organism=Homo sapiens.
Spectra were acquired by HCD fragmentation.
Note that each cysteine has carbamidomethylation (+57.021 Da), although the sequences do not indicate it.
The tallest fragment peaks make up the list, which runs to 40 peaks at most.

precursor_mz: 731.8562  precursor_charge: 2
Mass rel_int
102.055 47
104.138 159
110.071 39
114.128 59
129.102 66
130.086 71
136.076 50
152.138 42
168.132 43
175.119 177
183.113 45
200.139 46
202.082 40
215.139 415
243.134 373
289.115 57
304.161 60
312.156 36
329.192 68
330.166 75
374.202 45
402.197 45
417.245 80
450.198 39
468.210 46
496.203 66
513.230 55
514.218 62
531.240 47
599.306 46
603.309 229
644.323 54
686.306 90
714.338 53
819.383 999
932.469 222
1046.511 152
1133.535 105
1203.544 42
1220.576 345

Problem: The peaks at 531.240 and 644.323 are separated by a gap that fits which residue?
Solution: The gap equals 113.083 and corresponds to leucine or isoleucine (L/I), which has a residue mass of 113.084.

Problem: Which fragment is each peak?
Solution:
175.119 → y1 +R
304.161 → y2 +E
417.245 → y3 +I
603.309 → y5 +GE
819.383 → y7 +SE
932.469 → y8 +I
1046.511 → y9 +N
1133.535 → y10 +S
1220.576 → y11 +S
243.134 → b2 +LE
330.166 → b3 +S
531.240 → b5 +SN
644.323 → b6 +I
1203.544 → y11-NH3
312.156 → b3-H2O
513.230 → b5-H2O
514.218 → b5-NH3
215.139 → a2
202.082 → int. SN
289.115 → int. SSN
402.197 → int. SSNI
102.055 → imm. E

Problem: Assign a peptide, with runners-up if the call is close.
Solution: LESSNISEGEIER
Estimated confidence: very strong, 99%

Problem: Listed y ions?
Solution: y1, y2, y3, y5, y7, y8, y9, y10 and y11.

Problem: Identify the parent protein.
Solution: Protein virilizer homolog (VIRMA, Q69YN4), residues 614 to 626.